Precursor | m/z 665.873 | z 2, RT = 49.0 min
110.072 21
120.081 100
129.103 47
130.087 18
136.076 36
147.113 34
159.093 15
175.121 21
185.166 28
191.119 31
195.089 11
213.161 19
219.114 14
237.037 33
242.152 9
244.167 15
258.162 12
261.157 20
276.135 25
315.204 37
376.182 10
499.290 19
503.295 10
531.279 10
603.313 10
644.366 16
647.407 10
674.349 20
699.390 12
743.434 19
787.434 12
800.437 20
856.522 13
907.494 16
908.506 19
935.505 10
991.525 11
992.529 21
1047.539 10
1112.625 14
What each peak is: y1 at 147.113, y3 at 315.204, y5 at 531.279, y6 at 644.366, y7 at 743.434, y8 at 856.522, y11 at 1112.625, b2 at 219.114, b3 at 276.135, y1-H2O at 129.103, y1-NH3 at 130.087, a2 at 191.119, immonium F at 120.081
Top hit: AFGAQLVLTDPAK
How sure: 99%
Monoisotopic mass: 1329.7293 Da | Backbone bonds with an ion: 8 of 12 | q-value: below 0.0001 | Order not fixed by the main ion series: A1-F2, A4-Q5, T9-D10, P11-A12

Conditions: Protease: trypsin. The fragments were produced by HCD.